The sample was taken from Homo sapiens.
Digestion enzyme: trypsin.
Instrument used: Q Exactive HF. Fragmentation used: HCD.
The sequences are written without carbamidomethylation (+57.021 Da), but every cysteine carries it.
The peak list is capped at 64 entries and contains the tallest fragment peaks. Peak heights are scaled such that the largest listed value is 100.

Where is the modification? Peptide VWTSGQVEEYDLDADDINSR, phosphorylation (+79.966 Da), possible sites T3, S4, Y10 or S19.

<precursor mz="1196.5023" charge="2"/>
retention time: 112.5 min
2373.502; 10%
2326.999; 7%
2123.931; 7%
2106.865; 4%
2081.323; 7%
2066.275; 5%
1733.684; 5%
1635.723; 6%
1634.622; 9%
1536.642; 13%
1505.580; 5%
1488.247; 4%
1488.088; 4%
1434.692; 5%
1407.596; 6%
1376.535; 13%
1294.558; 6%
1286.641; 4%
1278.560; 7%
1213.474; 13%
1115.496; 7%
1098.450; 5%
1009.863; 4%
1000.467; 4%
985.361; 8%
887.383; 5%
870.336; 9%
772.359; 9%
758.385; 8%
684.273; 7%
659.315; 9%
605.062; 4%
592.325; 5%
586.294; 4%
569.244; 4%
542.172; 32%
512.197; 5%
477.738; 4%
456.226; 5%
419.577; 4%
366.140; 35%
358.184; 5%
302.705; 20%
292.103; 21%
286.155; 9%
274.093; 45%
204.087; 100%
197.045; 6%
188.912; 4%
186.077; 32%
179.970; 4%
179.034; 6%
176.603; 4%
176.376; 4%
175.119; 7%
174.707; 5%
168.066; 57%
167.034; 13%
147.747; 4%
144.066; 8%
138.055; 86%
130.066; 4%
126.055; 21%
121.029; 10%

Position of the modification: S19. Written out: VWTSGQVEEYDLDADDINS[Phospho]R. The ions y7+ at 870.336, y8+ at 985.361 and y10+ at 1213.474 fit S19 and not Y10. It is S19, and not S4, that fits y10+ at 1213.474, y11+ at 1376.535 and y13+ at 1634.622. Checked against y10+ at 1213.474, y11+ at 1376.535 and y13+ at 1634.622: S19 fits, no fit for T3.

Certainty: 99%
Peak assignments: 175.119 = y1+, 286.155 = b2+, 358.184 = y3-H3PO4+, 456.226 = b4-H2O+, 569.244 = y4+, 586.294 = y5-H3PO4+, 659.315 = b6+, 684.273 = y5+, 758.385 = b7+, 772.359 = y7-H3PO4+, 870.336 = y7+, 887.383 = y8-H3PO4+, 985.361 = y8+, 1000.467 = y9-H3PO4+, 1098.450 = y9+, 1115.496 = y10-H3PO4+, 1213.474 = y10+, 1278.560 = y11-H3PO4+, 1294.558 = b11+, 1376.535 = y11+, 1407.596 = y12-H3PO4+, 1505.580 = y12+, 1536.642 = y13-H3PO4+, 1634.622 = y13+, 1635.723 = y14-H3PO4+, 1733.684 = y14+, 2106.865 = y18+